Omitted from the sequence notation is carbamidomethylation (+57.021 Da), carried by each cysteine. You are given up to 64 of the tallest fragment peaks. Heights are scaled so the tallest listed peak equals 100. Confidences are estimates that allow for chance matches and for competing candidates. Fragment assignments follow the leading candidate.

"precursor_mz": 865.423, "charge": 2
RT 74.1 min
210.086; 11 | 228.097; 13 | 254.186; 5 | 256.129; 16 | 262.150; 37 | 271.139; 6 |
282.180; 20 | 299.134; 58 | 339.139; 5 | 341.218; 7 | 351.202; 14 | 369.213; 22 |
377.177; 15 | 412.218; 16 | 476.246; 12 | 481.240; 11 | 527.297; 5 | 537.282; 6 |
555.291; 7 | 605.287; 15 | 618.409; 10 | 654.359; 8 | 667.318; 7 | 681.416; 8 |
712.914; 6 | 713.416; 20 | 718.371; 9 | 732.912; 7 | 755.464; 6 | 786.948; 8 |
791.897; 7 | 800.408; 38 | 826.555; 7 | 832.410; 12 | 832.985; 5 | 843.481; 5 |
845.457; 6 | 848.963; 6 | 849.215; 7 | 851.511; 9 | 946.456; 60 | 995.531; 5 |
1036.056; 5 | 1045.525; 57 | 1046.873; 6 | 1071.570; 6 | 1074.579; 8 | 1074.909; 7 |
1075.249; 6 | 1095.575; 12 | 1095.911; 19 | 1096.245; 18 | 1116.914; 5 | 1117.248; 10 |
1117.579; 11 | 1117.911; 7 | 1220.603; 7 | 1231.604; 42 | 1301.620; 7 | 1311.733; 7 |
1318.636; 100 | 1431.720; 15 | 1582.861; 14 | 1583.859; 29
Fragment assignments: 262.150 = y2 | 377.177 = y3 | 476.246 = y4 | 605.287 = y5 | 718.371 = y6 | 832.410 = y7 | 946.456 = y8 | 1045.525 = y9 | 1231.604 = y10 | 1318.636 = y11 | 1431.720 = y12 | 800.408 = y14^2 | 228.097 = b2 | 299.134 = b3 | 412.218 = b4 | 1301.620 = y11-17 | 791.897 = y14-17^2 | 210.086 = b2-18 | 481.240 = b5-18 | 667.318 = b6-18 | 271.139 = a3 | 282.180 = PAI internal | 369.213 = PAIS internal | 555.291 = PAISW internal | 654.359 = PAISWV internal
Putative peptide: [Carbamyl]-SPAISWVNNLEVDSR
Confidence in the match: 0.99
Next best: none in contention
Calculated monoisotopic mass: 1728.8431 Da; Share of listed intensity explained: 63%; Cleavages seen: 13 of 14; Protein: UDP-glucose:glycoprotein glucosyltransferase 1 (UGGT1, Q9NYU2); Protein positions: 455-469; Taxon: Homo sapiens; Neutral mass: 1728.831 Da; Order taken from the database: S14-R15

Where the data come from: Organism: Homo sapiens. Conditions of this sample: strain: BT-474; material: cultured breast cancer cells; extract: full proteome, hydrophilic strong anion exchange fractionation; fraction: 10. The protease here was trypsin. Method used for fragmentation: HCD.